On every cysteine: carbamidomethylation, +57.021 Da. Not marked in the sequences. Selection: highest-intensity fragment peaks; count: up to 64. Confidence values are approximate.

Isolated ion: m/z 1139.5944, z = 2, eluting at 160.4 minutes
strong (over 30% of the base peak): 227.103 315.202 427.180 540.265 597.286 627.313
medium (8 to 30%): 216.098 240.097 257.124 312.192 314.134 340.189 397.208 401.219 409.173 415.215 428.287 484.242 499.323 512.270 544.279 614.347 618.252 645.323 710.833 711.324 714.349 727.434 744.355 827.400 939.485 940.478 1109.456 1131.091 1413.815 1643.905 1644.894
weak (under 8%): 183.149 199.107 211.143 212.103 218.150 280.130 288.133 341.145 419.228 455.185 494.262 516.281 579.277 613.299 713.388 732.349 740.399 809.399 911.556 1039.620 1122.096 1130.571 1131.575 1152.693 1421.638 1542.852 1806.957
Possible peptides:
1. QQTNYTENFIQAILDAIPAK - 0.99
Mods: none; Monoisotopic mass: 2277.1641 Da; Bond coverage: 14 of 19; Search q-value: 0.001; Protein: phosphoglucomutase (alpha-D-glucose-1,6-bisphosphate-dependent) (NEMVEDRAFT_v1g235307, A7SDH5); Position in protein: 30-49; Species: Nematostella vectensis; Observed mass: 2277.174 Da
Ion assignments: 218.15 -> y2, 315.20 -> y3, 428.29 -> y4, 499.32 -> y5, 614.35 -> y6, 727.43 -> y7, 911.56 -> y9, 1039.62 -> y10, 1152.69 -> y11, 1413.82 -> y13, 1542.85 -> y14, 1643.91 -> y15, 1806.96 -> y16, 257.12 -> b2, 240.10 -> b2-NH3, 341.15 -> b3-NH3, 455.19 -> b4-NH3, 618.25 -> b5-NH3, 1109.46 -> b9-NH3, 1421.64 -> b12-NH3, 1130.57 -> parent-H2O++, 397.21 -> int(DAIP)

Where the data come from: The sample is from Nematostella vectensis. Enzymatic digestion was performed using trypsin. The fragmentation method was HCD, and the measurements were made on Q Exactive.